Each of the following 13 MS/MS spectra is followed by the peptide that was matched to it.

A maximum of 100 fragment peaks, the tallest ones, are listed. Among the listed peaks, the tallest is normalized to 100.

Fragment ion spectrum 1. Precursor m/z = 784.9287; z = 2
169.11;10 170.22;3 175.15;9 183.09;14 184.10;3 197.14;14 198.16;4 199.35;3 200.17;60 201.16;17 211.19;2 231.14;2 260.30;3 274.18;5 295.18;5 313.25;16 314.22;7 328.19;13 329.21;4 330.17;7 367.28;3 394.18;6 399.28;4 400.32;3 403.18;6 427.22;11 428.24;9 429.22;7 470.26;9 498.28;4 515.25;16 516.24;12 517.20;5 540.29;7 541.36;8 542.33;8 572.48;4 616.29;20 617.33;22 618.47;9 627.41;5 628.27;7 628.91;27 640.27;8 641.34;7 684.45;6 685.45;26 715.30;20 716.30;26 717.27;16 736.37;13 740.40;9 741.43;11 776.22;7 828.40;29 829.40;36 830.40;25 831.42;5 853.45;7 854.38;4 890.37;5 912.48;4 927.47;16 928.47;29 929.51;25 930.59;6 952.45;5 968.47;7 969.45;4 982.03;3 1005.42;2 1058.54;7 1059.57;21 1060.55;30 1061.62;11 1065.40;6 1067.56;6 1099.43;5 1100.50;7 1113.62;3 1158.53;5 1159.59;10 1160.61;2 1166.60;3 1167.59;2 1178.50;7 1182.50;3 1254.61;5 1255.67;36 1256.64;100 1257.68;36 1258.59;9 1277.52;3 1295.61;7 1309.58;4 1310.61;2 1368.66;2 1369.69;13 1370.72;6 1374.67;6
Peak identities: 260.30: y2, 470.26: y4, 617.33: y5, 968.47: y8, 1067.56: y9, 1166.60: y10, 1295.61: y11, 274.18: b2, 403.18: b3, 952.45: b8, 1099.43: b9, 1309.58: b11, 1178.50: b10-H2O, 427.22: y7^2 or b7^2, 716.30: b6 or y6, 618.47: y5 isotope, 969.45: y8 isotope, 1167.59: y10 isotope, 1310.61: b11 isotope
Best hit: LC[Carbamidomethyl]EVVDHVFPLLK (good, 90%)

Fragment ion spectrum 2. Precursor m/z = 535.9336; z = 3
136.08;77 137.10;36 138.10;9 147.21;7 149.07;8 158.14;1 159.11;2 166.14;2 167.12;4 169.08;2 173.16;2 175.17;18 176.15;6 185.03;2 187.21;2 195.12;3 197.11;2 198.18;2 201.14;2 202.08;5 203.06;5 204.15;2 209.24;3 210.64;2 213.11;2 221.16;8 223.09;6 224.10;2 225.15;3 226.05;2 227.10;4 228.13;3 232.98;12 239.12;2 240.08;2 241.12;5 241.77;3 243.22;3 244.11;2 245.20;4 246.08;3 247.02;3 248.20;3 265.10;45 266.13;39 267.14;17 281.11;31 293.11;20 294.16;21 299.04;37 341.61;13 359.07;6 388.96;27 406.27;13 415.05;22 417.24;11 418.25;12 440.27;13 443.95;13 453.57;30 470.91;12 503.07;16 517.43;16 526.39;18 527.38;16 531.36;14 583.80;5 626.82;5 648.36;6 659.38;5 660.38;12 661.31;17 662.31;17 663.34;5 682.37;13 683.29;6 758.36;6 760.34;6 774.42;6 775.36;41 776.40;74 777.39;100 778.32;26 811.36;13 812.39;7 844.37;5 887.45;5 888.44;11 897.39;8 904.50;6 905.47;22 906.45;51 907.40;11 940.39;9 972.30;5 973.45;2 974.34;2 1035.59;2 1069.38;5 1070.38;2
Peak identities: 147.21: y1, 440.27: y4, 294.16: b2, 682.37: b6, 341.61: b6^2, 811.36: b7, 406.27: b7^2, 940.39: b8, 470.91: b8^2, 1069.38: b9, 583.80: b10^2, 526.39: b9-H2O^2, 683.29: b6 isotope, 812.39: b7 isotope, 1070.38: b9 isotope
Best hit: RHTSAEEEEPPPVK (firm, 99%)

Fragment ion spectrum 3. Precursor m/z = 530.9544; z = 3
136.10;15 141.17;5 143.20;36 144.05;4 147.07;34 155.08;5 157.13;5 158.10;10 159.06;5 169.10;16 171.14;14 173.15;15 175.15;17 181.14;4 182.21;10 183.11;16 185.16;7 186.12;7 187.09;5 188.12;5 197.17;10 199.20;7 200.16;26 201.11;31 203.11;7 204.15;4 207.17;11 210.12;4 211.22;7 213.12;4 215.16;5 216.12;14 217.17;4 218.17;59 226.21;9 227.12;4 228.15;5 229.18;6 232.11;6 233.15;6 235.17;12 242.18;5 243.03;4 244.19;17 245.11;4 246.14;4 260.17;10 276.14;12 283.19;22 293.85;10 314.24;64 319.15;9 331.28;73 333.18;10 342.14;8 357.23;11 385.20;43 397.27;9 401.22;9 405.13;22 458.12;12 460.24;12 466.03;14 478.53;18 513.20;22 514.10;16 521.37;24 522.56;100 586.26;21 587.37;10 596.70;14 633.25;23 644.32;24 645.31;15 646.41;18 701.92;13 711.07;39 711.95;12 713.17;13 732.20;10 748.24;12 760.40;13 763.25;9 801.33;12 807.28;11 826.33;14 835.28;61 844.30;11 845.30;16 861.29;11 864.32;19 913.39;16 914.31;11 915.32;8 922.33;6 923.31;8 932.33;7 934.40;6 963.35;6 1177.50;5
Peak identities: 147.07: y1, 244.19: y2, 357.23: y3, 963.35: y8, 596.70: y10^2, 646.41: y11^2, 711.07: y12^2, 760.40: y13^2, 171.14: b2, 226.21: y2-H2O, 143.20: a2
Best hit: AVEVTQDHKPELPK (good, 90%)

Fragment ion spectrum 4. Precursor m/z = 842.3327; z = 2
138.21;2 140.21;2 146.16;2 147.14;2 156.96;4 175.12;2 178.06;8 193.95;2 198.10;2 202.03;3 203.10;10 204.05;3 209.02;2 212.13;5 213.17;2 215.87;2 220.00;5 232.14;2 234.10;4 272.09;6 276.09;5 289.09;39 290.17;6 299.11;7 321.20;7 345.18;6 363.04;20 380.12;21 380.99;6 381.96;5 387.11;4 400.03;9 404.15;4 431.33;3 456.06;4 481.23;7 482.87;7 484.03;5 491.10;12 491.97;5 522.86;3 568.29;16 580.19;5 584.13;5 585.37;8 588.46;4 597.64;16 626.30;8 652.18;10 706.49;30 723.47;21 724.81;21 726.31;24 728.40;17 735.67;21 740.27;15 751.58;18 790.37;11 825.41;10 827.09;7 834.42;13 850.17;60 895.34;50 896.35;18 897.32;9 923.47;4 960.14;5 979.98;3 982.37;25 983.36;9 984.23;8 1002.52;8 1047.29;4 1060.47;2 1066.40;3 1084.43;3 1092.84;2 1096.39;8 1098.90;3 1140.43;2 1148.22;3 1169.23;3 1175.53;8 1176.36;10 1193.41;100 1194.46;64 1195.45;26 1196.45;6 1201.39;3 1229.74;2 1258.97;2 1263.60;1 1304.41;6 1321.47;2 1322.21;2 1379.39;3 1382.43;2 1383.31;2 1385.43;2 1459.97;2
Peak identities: 147.14: y1, 234.10: y2, 321.20: y3, 481.23: y4, 568.29: y5, 895.34: y8, 982.37: y9, 1096.39: y10, 1193.41: y11, 1321.47: y12, 203.10: b2, 363.04: b3, 491.10: b4, 1176.36: y11-NH3, 1304.41: y12-NH3, 345.18: b3-H2O, 175.12: a2, 491.97: b4 isotope, 896.35: y8 isotope, 983.36: y9 isotope, 1194.46: y11 isotope
Best hit: SDC[Carbamidomethyl]QPNSPTESC[Carbamidomethyl]SSK (firm, 99%)

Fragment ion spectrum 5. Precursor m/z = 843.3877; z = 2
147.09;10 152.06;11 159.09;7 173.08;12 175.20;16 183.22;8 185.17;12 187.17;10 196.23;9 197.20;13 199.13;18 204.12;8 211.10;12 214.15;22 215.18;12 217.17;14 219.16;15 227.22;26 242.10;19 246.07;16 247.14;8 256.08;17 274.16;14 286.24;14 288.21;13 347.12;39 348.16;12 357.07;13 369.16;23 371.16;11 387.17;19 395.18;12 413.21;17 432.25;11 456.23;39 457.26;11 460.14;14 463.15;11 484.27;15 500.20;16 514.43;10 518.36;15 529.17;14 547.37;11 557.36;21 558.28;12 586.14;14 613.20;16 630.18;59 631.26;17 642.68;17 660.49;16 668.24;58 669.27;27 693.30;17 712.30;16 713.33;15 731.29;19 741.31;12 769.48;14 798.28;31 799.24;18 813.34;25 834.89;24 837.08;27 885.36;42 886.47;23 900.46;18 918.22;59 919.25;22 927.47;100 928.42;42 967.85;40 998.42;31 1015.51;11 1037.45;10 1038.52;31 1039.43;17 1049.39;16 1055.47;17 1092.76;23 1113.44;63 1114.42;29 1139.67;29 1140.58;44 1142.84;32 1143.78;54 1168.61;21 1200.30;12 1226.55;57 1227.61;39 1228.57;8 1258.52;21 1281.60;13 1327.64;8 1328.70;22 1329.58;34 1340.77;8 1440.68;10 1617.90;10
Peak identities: 147.09: y1, 348.16: y3, 463.15: y4, 798.28: y7, 885.36: y8, 998.42: y9, 1113.44: y10, 557.36: y10^2, 1226.55: y11, 187.17: b2, 347.12: b3, 460.14: b4, 693.30: y6-H2O, 159.09: a2, 432.25: a4, 799.24: y7 isotope, 886.47: y8 isotope, 1114.42: y10 isotope, 1227.61: y11 isotope
Best hit: GEC[Carbamidomethyl]LLDLSSFTDNSK (firm, 99%)

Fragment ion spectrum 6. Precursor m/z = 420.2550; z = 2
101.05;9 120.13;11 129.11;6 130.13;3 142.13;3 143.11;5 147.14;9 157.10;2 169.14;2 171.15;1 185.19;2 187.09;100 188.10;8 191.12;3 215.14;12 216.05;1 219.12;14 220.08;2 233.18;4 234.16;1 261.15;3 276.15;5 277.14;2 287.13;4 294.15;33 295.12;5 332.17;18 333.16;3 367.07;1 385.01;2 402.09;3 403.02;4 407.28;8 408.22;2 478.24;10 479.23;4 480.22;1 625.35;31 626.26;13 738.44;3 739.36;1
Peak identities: 147.14: y1, 294.15: y2, 407.28: y3, 478.24: y4, 625.35: y5, 738.44: y6, 215.14: b2, 129.11: y1-H2O, 276.15: y2-H2O, 187.09: a2, 120.13: immonium F, 408.22: y3 isotope, 479.23: y4 isotope, 626.26: y5 isotope, 739.36: y6 isotope
Best hit: TLFAIFK (firm, 99%)

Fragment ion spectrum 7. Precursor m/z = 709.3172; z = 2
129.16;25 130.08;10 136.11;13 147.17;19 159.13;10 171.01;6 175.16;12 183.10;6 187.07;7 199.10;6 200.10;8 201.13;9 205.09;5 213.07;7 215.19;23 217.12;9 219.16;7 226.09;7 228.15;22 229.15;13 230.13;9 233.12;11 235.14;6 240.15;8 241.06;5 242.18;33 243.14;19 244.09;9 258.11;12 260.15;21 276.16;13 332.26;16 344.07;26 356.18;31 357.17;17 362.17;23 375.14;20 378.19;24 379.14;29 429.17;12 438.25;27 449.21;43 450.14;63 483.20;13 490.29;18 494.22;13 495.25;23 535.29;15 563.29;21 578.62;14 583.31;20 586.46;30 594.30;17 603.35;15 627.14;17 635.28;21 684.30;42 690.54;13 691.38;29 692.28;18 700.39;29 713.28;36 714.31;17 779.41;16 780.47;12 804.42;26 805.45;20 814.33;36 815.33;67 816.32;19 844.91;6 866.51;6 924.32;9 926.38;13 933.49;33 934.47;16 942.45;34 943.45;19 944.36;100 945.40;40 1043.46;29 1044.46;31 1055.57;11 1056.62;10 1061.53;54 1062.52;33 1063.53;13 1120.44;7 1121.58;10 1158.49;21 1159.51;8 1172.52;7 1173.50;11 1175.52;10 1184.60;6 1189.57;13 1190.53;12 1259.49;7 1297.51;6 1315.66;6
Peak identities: 175.16: y1, 583.31: y5, 684.30: y6, 815.33: y7, 944.36: y8, 1043.46: y9, 1158.49: y10, 1259.49: y11, 159.13: b2, 260.15: b3, 375.14: b4, 603.35: b6, 926.38: y8-H2O, 242.18: b3-H2O, 700.39: parent-H2O^2, 136.11: immonium Y, 816.32: y7 isotope, 945.40: y8 isotope, 1159.51: y10 isotope
Best hit: ASTDVEMTSSAYR (firm, 99%)

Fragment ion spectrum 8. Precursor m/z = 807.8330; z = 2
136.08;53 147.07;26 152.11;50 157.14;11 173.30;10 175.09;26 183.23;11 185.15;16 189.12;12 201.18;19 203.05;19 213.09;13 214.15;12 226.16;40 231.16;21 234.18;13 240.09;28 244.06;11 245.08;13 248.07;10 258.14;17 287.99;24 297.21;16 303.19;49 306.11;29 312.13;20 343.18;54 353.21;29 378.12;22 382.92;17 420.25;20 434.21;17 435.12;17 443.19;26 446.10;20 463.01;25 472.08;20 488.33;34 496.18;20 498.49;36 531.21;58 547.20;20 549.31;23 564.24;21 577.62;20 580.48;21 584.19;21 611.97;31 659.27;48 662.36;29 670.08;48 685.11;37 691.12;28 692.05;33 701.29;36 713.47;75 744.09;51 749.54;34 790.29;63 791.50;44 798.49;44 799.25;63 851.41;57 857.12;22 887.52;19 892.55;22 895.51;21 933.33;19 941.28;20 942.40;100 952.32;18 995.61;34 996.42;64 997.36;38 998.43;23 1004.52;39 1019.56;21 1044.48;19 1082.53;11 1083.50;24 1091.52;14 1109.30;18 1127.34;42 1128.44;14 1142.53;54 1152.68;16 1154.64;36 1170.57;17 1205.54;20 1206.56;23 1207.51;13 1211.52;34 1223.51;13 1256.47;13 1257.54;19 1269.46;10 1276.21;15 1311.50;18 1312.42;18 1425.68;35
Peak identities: 147.07: y1, 234.18: y2, 851.41: y7, 1127.34: y9, 564.24: y9^2, 231.16: b2, 488.33: b4, 446.10: y4-NH3, 213.09: b2-H2O, 203.05: a2, 799.25: parent-H2O^2, 1128.44: y9 isotope
Best hit: TEEQEFC[Carbamidomethyl]DLNDSK (good, 90%)

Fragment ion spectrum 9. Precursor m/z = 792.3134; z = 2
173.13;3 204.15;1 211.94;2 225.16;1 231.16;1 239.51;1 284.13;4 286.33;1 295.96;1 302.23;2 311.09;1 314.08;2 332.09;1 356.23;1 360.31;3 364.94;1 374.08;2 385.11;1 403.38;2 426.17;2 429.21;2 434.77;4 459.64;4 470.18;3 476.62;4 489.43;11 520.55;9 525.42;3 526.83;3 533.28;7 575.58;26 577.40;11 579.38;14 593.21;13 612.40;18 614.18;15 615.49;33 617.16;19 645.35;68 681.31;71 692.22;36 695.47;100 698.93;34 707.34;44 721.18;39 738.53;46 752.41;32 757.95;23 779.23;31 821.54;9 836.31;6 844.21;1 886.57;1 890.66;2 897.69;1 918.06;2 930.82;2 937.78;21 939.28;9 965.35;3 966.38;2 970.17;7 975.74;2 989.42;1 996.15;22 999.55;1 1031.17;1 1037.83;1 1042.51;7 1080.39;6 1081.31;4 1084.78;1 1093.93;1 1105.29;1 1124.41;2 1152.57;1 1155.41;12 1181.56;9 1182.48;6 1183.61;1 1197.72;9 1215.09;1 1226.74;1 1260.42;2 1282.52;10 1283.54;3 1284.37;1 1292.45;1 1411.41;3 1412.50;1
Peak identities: 721.18: y7, 836.31: y8, 965.35: y9, 1080.39: y10, 1181.56: y11, 1282.52: y12, 1411.41: y13, 173.13: b2, 284.13: b3-H2O, 966.38: y9 isotope, 1081.31: y10 isotope, 1182.48: y11 isotope, 1283.54: y12 isotope, 1412.50: y13 isotope
Best hit: ATETTDEDEDGGSEK (good, 90%)

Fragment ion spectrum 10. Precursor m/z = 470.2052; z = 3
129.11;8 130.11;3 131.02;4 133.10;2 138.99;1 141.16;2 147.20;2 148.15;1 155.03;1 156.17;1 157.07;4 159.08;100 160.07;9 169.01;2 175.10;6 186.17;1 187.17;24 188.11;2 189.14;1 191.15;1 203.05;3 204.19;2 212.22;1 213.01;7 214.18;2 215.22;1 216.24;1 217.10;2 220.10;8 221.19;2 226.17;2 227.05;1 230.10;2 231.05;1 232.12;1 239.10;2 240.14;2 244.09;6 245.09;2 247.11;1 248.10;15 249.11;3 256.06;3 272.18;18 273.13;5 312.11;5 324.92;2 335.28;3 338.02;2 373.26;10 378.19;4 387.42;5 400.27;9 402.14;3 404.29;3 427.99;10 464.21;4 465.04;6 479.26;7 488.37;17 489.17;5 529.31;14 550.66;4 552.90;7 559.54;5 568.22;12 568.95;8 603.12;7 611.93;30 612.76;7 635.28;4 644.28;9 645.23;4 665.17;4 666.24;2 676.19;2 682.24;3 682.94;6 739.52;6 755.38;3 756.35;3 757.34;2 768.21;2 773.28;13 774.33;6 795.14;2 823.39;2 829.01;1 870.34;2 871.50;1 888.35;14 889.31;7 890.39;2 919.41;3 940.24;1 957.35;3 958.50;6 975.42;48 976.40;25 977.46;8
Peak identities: 175.10: y1, 272.18: y2, 400.27: y3, 529.31: y4, 644.28: y5, 773.28: y6, 888.35: y7, 975.42: y8, 488.37: y8^2, 568.22: y9^2, 611.93: y10^2, 187.17: b2, 157.07: y1-H2O, 755.38: y6-H2O, 159.08: a2, 645.23: y5 isotope, 774.33: y6 isotope, 889.31: y7 isotope, 976.40: y8 isotope
Best hit: SVSC[Carbamidomethyl]SDEDEKPR (firm, 99%)

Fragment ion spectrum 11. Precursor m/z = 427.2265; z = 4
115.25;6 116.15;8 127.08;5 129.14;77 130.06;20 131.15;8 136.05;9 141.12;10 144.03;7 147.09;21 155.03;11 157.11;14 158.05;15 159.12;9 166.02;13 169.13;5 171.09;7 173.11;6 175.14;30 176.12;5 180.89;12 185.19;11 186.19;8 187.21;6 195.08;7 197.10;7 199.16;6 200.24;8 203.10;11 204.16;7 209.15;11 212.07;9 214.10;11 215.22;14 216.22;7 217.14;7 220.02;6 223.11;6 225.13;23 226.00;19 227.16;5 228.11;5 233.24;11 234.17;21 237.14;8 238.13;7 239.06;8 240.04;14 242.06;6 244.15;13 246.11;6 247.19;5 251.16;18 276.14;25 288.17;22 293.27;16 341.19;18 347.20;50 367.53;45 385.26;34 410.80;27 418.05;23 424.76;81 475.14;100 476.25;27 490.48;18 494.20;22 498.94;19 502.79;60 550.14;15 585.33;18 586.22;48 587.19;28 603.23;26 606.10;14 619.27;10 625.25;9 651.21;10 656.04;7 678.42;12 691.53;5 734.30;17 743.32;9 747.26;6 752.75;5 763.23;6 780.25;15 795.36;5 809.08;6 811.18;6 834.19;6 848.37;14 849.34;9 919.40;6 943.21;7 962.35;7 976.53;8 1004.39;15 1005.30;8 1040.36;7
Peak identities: 175.14: y1, 276.14: y2, 347.20: y3, 418.05: y4, 475.14: y5, 603.23: y6, 225.13: b2, 734.30: b6, 367.53: b6^2, 848.37: b7, 424.76: b7^2, 1004.39: b9, 502.79: b9^2, 157.11: y1-H2O, 158.05: y1-NH3, 585.33: y6-H2O, 586.22: y6-NH3, 197.10: a2, 476.25: y5 isotope, 849.34: b7 isotope, 1005.30: b9 isotope
Best hit: SHRPQQNVGVQGAATR (firm, 99%)

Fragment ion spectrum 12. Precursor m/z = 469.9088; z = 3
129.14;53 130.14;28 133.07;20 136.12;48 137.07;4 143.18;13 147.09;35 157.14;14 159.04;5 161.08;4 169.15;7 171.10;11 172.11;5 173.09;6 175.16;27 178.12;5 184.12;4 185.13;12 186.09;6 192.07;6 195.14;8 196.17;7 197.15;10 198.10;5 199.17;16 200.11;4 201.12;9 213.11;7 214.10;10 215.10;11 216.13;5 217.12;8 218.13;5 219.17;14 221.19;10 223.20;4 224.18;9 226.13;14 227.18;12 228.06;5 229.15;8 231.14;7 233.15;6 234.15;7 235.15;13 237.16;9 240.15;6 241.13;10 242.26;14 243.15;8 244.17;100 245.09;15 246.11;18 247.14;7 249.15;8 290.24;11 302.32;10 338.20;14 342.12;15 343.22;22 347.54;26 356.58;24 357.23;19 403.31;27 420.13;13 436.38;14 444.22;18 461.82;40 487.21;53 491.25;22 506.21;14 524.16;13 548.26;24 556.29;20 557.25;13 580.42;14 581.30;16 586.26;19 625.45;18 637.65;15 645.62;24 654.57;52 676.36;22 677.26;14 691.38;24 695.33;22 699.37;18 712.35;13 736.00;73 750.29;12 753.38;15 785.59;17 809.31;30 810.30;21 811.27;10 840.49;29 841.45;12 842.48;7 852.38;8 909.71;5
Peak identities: 147.09: y1, 246.11: y2, 343.22: y3, 506.21: y4, 691.38: y6, 548.26: y9^2, 157.14: b3^2, 444.22: b4, 129.14: y1-H2O, 229.15: y2-NH3, 136.12: immonium Y
Best hit: KSPMLC[Carbamidomethyl]GQYPVK (firm, 99%)

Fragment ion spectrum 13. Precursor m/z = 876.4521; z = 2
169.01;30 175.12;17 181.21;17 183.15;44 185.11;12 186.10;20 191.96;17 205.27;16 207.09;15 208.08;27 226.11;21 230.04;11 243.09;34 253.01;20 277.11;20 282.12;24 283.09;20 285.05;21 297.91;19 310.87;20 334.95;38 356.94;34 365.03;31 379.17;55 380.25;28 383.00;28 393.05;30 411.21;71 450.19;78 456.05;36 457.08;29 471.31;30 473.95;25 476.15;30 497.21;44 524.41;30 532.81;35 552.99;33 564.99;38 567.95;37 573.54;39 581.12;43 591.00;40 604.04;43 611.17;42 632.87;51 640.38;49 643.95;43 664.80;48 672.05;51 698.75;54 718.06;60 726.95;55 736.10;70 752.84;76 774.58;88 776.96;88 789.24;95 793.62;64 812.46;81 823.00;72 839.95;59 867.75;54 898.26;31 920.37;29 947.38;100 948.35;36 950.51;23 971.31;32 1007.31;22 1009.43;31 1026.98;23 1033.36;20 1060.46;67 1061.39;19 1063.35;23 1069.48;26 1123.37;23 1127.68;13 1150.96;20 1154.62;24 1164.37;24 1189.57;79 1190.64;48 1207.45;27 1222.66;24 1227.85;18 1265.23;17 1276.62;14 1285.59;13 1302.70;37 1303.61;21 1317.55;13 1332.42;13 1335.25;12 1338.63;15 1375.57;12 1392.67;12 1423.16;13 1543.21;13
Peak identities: 175.12: y1, 789.24: y6, 947.38: y8, 1060.46: y9, 1189.57: y10, 1302.70: y11, 736.10: y13^2, 183.15: b2, 282.12: b3, 379.17: b4, 450.19: b5, 1285.59: y11-NH3, 867.75: parent-H2O^2, 948.35: y8 isotope, 1061.39: y9 isotope, 1190.64: y10 isotope, 1303.61: y11 isotope
Best hit: [Gln->pyro-Glu]-QAVPALELGTAWEEVR (firm, 99%)

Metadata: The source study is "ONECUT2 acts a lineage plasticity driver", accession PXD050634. Species of origin: Homo sapiens. Enzyme: trypsin. Measurements were performed with Orbitrap Fusion Lumos as the instrument. Fragment masses are of low resolution, good to about 0.5 m/z.